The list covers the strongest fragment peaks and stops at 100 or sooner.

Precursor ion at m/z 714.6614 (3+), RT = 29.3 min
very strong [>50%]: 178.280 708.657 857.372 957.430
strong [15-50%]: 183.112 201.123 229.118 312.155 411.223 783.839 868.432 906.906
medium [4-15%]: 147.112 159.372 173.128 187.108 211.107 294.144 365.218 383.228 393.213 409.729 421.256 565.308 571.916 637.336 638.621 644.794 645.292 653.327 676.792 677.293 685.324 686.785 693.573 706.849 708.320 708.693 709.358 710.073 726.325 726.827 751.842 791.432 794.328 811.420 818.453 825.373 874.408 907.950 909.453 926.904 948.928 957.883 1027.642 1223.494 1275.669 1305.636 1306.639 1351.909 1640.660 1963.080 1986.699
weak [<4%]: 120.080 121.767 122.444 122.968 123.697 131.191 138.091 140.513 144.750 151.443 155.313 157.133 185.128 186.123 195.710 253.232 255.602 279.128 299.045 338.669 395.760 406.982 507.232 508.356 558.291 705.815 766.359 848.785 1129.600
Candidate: EVTVFDVYEGEHM[+15.9949]EEGKK
P(correct): 0.90
Modifications: oxidation on M13
Formula: C93H140N22O34S
Theoretical neutral mass: 2140.9623 Da
Share of listed intensity explained: 55%
Bond coverage: 8 of 17
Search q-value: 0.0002
Source protein: Phenylalanine--tRNA ligase beta subunit (pheT, P17922)
Neutral mass: 2140.962 Da
Residues whose order the peaks leave open: E1-V2, Y8-E11, H12-K17
Interpreted peaks: 120.080 (imm(F)), 147.112 (y1), 186.123 (int. GK), 201.123 (a2), 211.107 (b2-H2O), 229.118 (b2), 312.155 (b3-H2O), 411.223 (b4-H2O), 558.291 (b5-H2O), 638.621 (y16³⁺), 644.794 (y11-CH4SO²⁺), 645.292 (y11-CH4SO²⁺ 13C), 676.792 (y11²⁺), 677.293 (y11²⁺ 13C), 708.657 (precursor-H2O³⁺), 726.325 (y12²⁺), 726.827 (y12²⁺ 13C), 751.842 (y13-CH4SO²⁺), 783.839 (y13²⁺), 825.373 (y14-CH4SO²⁺), 857.372 (y14²⁺), 874.408 (y7), 906.906 (y15²⁺), 957.430 (y16²⁺)

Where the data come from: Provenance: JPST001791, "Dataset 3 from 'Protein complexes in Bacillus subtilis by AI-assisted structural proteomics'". The sample analysed here came from Bacillus subtilis subsp. subtilis str. 168. The sample: strain: 168; material: cells, soluble proteome; treatment: in-cell crosslinking with DSSO; extract: crosslinked peptides enriched by cation exchange and size exclusion chromatography. The digesting enzyme was trypsin. Acquisition instrument: Orbitrap Fusion Lumos.